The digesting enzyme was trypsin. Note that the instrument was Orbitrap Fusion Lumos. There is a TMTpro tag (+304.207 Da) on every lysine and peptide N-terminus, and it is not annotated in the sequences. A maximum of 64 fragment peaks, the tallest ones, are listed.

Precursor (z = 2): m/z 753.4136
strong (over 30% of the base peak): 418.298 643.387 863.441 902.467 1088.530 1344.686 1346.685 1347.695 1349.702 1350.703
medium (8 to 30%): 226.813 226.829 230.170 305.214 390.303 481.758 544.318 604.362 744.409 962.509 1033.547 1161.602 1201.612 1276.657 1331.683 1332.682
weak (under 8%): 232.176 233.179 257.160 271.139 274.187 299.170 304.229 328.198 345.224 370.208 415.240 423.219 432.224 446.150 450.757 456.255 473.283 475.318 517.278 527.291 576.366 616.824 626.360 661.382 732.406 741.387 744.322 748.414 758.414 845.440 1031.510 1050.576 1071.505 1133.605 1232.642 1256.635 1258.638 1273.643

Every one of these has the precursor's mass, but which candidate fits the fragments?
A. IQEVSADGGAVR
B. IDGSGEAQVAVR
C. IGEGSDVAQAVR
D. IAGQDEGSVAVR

Answer: C

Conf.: 0.99
Fragment ions:
274.187,y(2)
345.224,y(3)
473.283,y(4)
544.318,y(5)
643.387,y(6)
758.414,y(7)
845.440,y(8)
902.467,y(9)
1031.510,y(10)
1088.530,y(11)
418.298,b(1)
475.318,b(2)
604.362,b(3)
661.382,b(4)
748.414,b(5)
863.441,b(6)
962.509,b(7)
1033.547,b(8)
1161.602,b(9)
1232.642,b(10)
257.160,y(2)-NH3
328.198,y(3)-NH3
456.255,y(4)-NH3
527.291,y(5)-NH3
626.360,y(6)-NH3
741.387,y(7)-NH3
1071.505,y(11)-NH3
390.303,a(1)
576.366,a(3)
1133.605,a(9)
744.409,precursor-H2O++
271.139,internal-AQA
299.170,internal-VAQ
370.208,internal-VAQA
305.214,cleaved tag